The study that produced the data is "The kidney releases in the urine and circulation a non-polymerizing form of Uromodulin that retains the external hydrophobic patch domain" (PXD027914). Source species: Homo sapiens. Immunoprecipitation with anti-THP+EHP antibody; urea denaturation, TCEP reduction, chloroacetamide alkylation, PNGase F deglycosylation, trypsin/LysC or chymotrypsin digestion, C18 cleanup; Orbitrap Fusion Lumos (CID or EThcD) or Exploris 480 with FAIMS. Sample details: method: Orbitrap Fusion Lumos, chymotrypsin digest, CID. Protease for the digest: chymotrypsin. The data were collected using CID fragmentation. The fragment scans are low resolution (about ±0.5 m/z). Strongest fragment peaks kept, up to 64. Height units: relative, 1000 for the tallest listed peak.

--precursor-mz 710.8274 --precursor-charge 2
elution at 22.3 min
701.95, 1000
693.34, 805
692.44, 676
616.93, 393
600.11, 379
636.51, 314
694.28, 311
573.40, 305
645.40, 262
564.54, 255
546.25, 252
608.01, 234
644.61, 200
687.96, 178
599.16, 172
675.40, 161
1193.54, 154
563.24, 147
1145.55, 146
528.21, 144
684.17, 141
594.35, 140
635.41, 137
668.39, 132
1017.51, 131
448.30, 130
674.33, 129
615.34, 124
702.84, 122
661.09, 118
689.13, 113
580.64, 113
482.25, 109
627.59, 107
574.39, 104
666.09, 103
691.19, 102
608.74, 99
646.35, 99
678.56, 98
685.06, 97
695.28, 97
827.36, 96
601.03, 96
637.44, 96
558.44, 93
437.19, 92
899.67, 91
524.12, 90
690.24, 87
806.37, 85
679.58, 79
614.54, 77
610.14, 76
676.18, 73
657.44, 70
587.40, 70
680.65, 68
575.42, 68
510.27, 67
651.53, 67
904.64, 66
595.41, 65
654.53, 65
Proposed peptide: VQDNHDPPNQSGL
P(correct): 99%
Formula: C58H89N19O23
Precursor mass error: +1.7 ppm
Organism: Homo sapiens
Observed mass: 1419.640 Da
Order not shown by the fragments: V1-Q2, D3-H5, D6-P7, P8-N9, G12-L13
Ion assignments:
701.95, 1000 "precursor-H2O++"
693.34, 805 "?"
692.44, 676 "?"
616.93, 393 "b11++"
600.11, 379 "?"
636.51, 314 "?"
694.28, 311 "?"
573.40, 305 "b10++"
645.40, 262 "?"
564.54, 255 "?"
546.25, 252 "?"
608.01, 234 "?"
644.61, 200 "?"
687.96, 178 "?"
599.16, 172 "?"
675.40, 161 "?"
1193.54, 154 "y11"
563.24, 147 "?"
1145.55, 146 "b10"
528.21, 144 "?"
684.17, 141 "?"
594.35, 140 "b5"
635.41, 137 "?"
668.39, 132 "?"
1017.51, 131 "b9"
448.30, 130 "?"
674.33, 129 "?"
615.34, 124 "y6"
702.84, 122 "?"
661.09, 118 "?"
689.13, 113 "?"
580.64, 113 "?"
482.25, 109 "?"
627.59, 107 "?"
574.39, 104 "?"
666.09, 103 "?"
691.19, 102 "?"
608.74, 99 "?"
646.35, 99 "?"
678.56, 98 "?"
685.06, 97 "?"
695.28, 97 "?"
827.36, 96 "y8"
601.03, 96 "?"
637.44, 96 "?"
558.44, 93 "?"
437.19, 92 "?"
899.67, 91 "?"
524.12, 90 "?"
690.24, 87 "?"
806.37, 85 "b7"
679.58, 79 "?"
614.54, 77 "?"
610.14, 76 "?"
676.18, 73 "?"
657.44, 70 "?"
587.40, 70 "?"
680.65, 68 "?"
575.42, 68 "?"
510.27, 67 "?"
651.53, 67 "?"
904.64, 66 "?"
595.41, 65 "b5 M+1"
654.53, 65 "?"